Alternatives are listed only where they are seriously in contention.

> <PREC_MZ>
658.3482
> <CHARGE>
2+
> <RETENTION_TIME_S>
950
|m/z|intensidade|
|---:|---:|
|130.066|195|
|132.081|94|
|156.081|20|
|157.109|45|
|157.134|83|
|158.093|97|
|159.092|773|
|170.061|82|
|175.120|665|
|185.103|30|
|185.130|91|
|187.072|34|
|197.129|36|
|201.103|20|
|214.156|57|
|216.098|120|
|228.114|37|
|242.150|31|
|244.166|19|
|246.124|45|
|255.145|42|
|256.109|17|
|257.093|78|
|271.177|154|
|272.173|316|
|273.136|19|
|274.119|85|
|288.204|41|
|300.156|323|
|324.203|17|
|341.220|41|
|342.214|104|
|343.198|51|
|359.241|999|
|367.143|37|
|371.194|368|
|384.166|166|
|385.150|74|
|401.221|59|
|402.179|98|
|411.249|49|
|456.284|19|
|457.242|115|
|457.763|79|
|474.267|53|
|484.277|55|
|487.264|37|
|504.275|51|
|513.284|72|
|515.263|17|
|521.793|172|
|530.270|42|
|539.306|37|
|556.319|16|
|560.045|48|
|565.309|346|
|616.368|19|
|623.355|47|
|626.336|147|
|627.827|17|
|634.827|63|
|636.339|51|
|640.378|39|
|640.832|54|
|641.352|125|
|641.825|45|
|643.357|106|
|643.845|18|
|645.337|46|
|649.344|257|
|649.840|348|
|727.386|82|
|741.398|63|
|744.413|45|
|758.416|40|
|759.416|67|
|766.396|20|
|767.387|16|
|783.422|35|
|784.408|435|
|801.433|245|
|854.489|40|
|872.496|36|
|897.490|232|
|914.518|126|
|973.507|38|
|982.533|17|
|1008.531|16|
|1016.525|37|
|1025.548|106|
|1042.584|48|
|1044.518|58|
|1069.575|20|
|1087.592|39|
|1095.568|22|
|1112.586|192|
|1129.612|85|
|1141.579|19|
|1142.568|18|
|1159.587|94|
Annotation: {"175.120": "y1", "272.173": "y2", "744.413": "y6", "801.433": "y7", "401.221": "y7²⁺", "914.518": "y8", "457.763": "y8²⁺", "1042.584": "y9", "521.793": "y9²⁺", "1129.612": "y10", "565.309": "y10²⁺", "274.119": "b2", "402.179": "b3", "515.263": "b4", "1044.518": "b9", "1141.579": "b10", "157.109": "y1-H2O", "158.093": "y1-NH3", "255.145": "y2-NH3", "411.249": "y3-NH3", "539.306": "y4-NH3", "626.336": "y5-NH3", "727.386": "y6-NH3", "783.422": "y7-H2O", "784.408": "y7-NH3", "897.490": "y8-NH3", "1025.548": "y9-NH3", "513.284": "y9-NH3²⁺", "1112.586": "y10-NH3", "256.109": "b2-H2O", "384.166": "b3-H2O", "385.150": "b3-NH3", "246.124": "a2", "487.264": "a4", "1016.525": "a9", "649.344": "p-H2O²⁺", "649.840": "p-NH3²⁺", "214.156": "internal QL-CO", "216.098": "internal SQ", "242.150": "internal QL", "159.092": "W immonium"}
First choice: WSQLGTSQRPR, almost certain, 99%
Monoisotopic mass: 1314.6793 Da; Share of listed intensity explained: 57%; Bond coverage: 7 of 10; From protein: Sentrin-specific protease 3 (SENP3, Q9H4L4); Neutral mass: 1314.682 Da; Order not shown by the fragments: T6-R9

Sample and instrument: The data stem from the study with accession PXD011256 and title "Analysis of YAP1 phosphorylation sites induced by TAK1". The sample was sourced from Homo sapiens. The proteins were cleaved with trypsin. Measured on LTQ Orbitrap Elite (HCD).